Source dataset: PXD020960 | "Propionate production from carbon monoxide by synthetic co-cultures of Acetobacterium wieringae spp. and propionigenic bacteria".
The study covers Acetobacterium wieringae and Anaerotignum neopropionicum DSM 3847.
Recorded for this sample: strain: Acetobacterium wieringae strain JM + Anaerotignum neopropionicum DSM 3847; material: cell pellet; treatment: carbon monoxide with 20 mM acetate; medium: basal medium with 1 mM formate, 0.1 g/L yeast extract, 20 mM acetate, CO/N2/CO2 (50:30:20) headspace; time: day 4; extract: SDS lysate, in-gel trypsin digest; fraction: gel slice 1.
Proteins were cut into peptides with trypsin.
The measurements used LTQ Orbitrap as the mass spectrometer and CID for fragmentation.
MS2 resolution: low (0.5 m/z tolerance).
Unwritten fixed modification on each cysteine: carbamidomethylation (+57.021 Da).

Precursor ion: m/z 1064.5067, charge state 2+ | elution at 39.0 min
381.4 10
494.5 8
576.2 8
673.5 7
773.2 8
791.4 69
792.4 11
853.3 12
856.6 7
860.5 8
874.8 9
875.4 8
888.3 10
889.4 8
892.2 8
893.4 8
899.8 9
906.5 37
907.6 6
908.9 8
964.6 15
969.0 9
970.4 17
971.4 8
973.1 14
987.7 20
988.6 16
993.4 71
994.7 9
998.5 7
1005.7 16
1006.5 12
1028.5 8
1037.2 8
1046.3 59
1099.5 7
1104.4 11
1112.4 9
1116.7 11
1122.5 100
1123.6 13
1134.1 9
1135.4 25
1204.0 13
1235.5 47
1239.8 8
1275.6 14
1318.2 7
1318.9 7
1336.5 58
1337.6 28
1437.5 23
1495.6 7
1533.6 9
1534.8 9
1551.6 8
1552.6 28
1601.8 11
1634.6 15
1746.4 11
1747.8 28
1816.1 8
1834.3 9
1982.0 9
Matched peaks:
381.4 y3
494.5 y4
576.2 b5
791.4 y7
875.4 b8-H2O
888.3 y8-H2O
893.4 b8
906.5 y8
907.6 y8 iso1
993.4 y9
1122.5 y10
1123.6 y10 iso1
1135.4 b10
1235.5 y11
1336.5 y12
1437.5 y13
1552.6 y14
1634.6 b15
1747.8 b16
1982.0 b18
Best hit: VFDDVN[+0.9840]TTLESDPAELSFK
Reliability: 98%
Mods: deamidation on N6 | Molecular formula: C94H142N20O36 | Error: +4.4 ppm | Bonds covered: 11 of 18 | Source protein: Copper amine oxidase-like N-terminal domain-containing protein (CLNEO_01590, A0A136WHZ4) | Protein's organism: Anaerotignum neopropionicum | Precursor neutral mass: 2126.999 Da | Order taken from the database: V1-V5, P13-E15, S17-F18